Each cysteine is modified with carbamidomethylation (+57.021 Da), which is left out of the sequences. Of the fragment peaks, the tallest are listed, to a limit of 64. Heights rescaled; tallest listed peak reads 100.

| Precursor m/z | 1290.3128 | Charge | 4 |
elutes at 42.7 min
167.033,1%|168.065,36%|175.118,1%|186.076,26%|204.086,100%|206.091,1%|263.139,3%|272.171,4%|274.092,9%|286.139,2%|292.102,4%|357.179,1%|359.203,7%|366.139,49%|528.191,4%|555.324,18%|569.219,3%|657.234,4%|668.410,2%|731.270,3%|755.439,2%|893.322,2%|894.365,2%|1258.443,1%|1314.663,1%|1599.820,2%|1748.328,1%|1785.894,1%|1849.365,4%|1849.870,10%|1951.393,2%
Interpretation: unknown

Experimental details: The protease used was trypsin. MS/MS fragmentation: HCD.